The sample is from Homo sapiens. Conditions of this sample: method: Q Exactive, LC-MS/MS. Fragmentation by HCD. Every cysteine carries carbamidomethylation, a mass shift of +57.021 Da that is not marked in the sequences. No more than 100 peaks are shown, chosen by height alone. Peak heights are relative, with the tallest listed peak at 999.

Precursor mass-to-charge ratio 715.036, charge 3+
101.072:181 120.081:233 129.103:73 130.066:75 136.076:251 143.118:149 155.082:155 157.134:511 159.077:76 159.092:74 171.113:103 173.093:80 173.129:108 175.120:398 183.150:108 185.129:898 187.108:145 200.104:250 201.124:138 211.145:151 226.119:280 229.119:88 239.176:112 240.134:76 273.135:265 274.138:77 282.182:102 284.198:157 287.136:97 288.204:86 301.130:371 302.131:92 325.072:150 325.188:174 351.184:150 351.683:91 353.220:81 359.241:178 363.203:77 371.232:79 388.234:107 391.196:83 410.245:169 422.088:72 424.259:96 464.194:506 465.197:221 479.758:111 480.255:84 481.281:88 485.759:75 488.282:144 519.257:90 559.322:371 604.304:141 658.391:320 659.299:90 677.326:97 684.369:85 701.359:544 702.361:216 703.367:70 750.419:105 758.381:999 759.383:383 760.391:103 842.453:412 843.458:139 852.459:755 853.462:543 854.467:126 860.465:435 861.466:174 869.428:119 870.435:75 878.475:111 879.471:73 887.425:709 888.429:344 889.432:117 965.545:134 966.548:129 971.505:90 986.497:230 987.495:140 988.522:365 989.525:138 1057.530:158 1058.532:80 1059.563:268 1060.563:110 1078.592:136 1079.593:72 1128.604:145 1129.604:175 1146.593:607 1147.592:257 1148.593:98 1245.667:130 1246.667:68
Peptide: ATAFQGTPLAQAVEGPSENVR
Reliability: near certain
Chemical formula: C92H147N27O32 | Theoretical neutral mass: 2142.0705 Da | Intensity explained: 33% | Backbone bonds with an ion: 12 of 20 | Species: Homo sapiens | Neutral mass: 2142.086 Da
Interpreted peaks: imm(Q) 101.072; imm(F) 120.081; b2-H2O+ 155.082; b2+ 173.093; y1+ 175.120; b3-H2O+ 226.119; int(PLA) 282.182; int(QGT) 287.136; y6++ 351.184; y6++ isotope 351.683; a4+ 363.203; y3+ 388.234; b4+ 391.196; int(PLAQA) 481.281; b5+ 519.257; y5+ 604.304; b7+ 677.326; y6+ 701.359; y6+ isotope 702.361; y6+ 2nd isotope 703.367; y7+ 758.381; y7+ isotope 759.383; y7+ 2nd isotope 760.391; y8+ 887.425; y8+ isotope 888.429; y8+ 2nd isotope 889.432; y9+ 986.497; y9+ isotope 987.495; y10+ 1057.530; y10+ isotope 1058.532